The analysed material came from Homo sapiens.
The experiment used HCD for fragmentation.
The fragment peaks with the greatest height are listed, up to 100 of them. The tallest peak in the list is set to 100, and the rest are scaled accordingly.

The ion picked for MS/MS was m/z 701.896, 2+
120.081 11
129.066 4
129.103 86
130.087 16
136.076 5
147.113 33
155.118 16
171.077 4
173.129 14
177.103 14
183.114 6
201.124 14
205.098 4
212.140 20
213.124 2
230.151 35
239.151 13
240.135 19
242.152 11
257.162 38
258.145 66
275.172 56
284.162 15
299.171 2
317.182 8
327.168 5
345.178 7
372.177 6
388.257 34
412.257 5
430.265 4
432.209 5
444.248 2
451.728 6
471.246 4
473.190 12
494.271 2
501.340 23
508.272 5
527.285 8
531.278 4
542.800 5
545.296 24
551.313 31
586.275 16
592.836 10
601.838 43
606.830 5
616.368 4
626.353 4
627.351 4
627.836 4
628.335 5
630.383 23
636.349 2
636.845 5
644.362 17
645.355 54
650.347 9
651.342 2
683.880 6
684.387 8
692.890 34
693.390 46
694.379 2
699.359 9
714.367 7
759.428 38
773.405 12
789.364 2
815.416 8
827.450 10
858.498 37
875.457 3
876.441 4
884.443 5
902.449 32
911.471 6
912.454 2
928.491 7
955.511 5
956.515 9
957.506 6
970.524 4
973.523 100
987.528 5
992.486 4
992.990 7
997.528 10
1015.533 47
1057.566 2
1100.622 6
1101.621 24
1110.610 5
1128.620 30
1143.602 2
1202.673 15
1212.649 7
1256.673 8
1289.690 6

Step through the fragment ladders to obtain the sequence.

Precursor: m/z 701.896; charge: 2+; neutral mass: 1401.777 Da.

We read the y series from the C-terminus, starting from water plus a proton (19.018):
y1 147.113: +128.095 = K
y2 275.172: +128.059 = Q
y3 388.257: +113.085 = L/I
y4 501.340: +113.083 = L/I
y5 630.383: +129.043 = E
y6 759.428: +129.045 = E
y7 858.498: +99.070 = V
y8 973.523: +115.025 = D
y9 1101.621: +128.098 = K
y10 1202.673: +101.052 = T
y11 1289.690: +87.017 = S
End of the y ladder to MH+: 113.09 = L/I

For the b series, read from the N-terminus and start from a proton (1.007):
b2 201.124: +200.117 = maybe L/I + S, or T + V; order not shown
b4 430.265: +229.141 = maybe K + T; order not shown
b5 545.296: +115.031 = D
b6 644.362: +99.066 = V
b7 773.405: +129.043 = E
b8 902.449: +129.044 = E
b9 1015.533: +113.084 = L/I
b10 1128.620: +113.087 = L/I
b11 1256.673: +128.053 = Q
Gap between the last b ion and the whole peptide (MH+, less water): 128.10 = K

The matched sequence, LSTKDVEELIQK, has a theoretical mass of 1401.772 Da. The ladders do not distinguish L from I.

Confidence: 99%
Peak assignments: [(129.103, "y1-H2O+"), (130.087, "y1-NH3+"), (147.113, "y1+"), (173.129, "a2+"), (183.114, "b2-H2O+"), (201.124, "b2+"), (212.140, "TK-H2O internal"), (230.151, "TK internal"), (242.152, "IQ internal"), (257.162, "y2-H2O+"), (258.145, "y2-NH3+"), (275.172, "y2+"), (284.162, "b3-H2O+"), (299.171, "STK-H2O internal"), (317.182, "STK internal"), (327.168, "TKD-H2O internal"), (345.178, "TKD internal"), (372.177, "EEL internal"), (388.257, "y3+"), (412.257, "b4-H2O+"), (430.265, "b4+"), (432.209, "STKD internal"), (444.248, "TKDV internal"), (451.728, "b8++"), (471.246, "VEEL internal"), (473.190, "DVEE internal"), (501.340, "y4+"), (508.272, "b9++"), (527.285, "b5-H2O+"), (542.800, "y9-NH3++"), (545.296, "b5+"), (551.313, "y9++"), (592.836, "y10-H2O++"), (601.838, "y10++"), (616.368, "a6+"), (626.353, "b6-H2O+"), (630.383, "y5+"), (636.349, "y11-H2O++"), (636.845, "y11-NH3++"), (644.362, "b6+"), (645.355, "y11++"), (692.890, "p-H2O++"), (693.390, "p-NH3++"), (759.428, "y6+"), (773.405, "b7+"), (858.498, "y7+"), (884.443, "b8-H2O+"), (902.449, "b8+"), (955.511, "y8-H2O+"), (973.523, "y8+"), (997.528, "b9-H2O+"), (1015.533, "b9+"), (1100.622, "a10+"), (1101.621, "y9+"), (1110.610, "b10-H2O+"), (1128.620, "b10+"), (1202.673, "y10+"), (1256.673, "b11+"), (1289.690, "y11+")]